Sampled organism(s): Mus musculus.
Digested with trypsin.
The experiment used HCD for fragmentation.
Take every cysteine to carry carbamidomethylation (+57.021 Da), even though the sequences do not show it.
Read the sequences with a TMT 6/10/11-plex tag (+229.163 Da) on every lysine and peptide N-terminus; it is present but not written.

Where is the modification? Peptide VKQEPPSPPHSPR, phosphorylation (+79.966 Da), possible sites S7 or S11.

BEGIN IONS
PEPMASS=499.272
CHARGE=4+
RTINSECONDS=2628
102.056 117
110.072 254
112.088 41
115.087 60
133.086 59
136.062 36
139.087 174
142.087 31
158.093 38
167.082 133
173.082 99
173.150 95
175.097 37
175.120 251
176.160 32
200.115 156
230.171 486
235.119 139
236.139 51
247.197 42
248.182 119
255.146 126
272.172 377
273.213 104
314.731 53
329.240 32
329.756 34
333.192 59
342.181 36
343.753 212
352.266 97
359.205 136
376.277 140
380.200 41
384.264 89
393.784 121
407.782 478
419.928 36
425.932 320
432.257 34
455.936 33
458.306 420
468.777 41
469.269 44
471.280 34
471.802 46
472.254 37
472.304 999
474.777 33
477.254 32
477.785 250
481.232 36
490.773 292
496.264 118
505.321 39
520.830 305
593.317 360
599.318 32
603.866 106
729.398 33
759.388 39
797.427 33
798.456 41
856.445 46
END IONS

It is on S7, making the peptide VKQEPPS(+79.97)PPHSPR. When tested against y(3) at 359.205, y(4) at 496.264 and y(5) at 593.317, the placement at S7 holds and the placement at S11 does not.

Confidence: high
Interpreted peaks:
472.304	b(4)(2+)
230.171	whole tag
407.782	b(3)(2+)
272.172	y(2)
593.317	y(5)
520.830	b(5)(2+)
110.072	H immonium
175.120	y(1)
343.753	b(2)(2+)
235.119	int. PH
359.205	y(3)
255.146	y(2)-NH3
496.264	y(4)
102.056	E immonium
603.866	b(7)-H3PO4(2+)
856.445	y(8)-H3PO4
112.088	R-NH3 immonium
380.200	y(7)-H3PO4(2+)
759.388	y(7)-H3PO4
158.093	y(1)-NH3
342.181	y(3)-NH3
474.777	prec-H3PO4(4+)
477.254	y(9)-H3PO4(2+)
329.240	b(1)